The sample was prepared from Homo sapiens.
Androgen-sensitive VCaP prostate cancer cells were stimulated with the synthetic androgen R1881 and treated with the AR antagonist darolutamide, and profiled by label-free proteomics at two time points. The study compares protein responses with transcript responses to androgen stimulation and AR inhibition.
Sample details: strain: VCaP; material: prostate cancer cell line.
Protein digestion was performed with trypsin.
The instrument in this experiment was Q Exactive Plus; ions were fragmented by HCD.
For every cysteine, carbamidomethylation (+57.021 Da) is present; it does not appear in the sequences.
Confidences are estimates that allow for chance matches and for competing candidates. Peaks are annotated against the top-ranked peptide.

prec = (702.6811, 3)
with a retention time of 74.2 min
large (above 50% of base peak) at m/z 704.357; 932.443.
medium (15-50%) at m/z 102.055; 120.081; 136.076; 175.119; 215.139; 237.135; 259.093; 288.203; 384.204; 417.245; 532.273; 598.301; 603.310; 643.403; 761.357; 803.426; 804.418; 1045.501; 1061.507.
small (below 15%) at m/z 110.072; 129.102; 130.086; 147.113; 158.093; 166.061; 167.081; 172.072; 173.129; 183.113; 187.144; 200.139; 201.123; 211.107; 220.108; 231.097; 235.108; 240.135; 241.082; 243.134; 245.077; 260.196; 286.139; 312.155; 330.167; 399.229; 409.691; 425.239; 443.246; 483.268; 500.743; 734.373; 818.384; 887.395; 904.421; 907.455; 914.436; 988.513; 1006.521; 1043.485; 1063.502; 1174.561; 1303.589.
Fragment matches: imm(E) = 102.055, imm(H) = 110.072, imm(F) = 120.081, imm(Y) = 136.076, y1-NH3 = 158.093, internal-GN = 172.072, internal-VT-CO = 173.129, y1 = 175.119, internal-VT-H2O = 183.113, internal-VT = 201.123, internal-IE-CO = 215.139, internal-EE-CO = 231.097, b2 = 237.135, internal-EE-H2O = 241.082, internal-IE = 243.134, internal-DE = 245.077, internal-EE = 259.093, y2 = 288.203, internal-EVT-H2O = 312.155, internal-EVT = 330.167, b3 = 384.204, b7++ = 409.691, y3 = 417.245, b4 = 483.268, y4 = 532.273, b5 = 598.301, y5 = 603.310, y6 = 704.357, b6 = 761.357, y7 = 803.426, b7 = 818.384, b9 = 1045.501, y9 = 1061.507, b10 = 1174.561, b11 = 1303.589
Likeliest peptide: VHFVDYGNIEEVTADELR
Match probability: 99%
Also possible: n/a
Precursor error: +7.1 ppm | Bond coverage: 15 of 17 | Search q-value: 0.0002 | Source protein: Tudor domain-containing protein 1 (TDRD1, Q9BXT4) | Residues the ladder does not order: V1-H2, N8-I9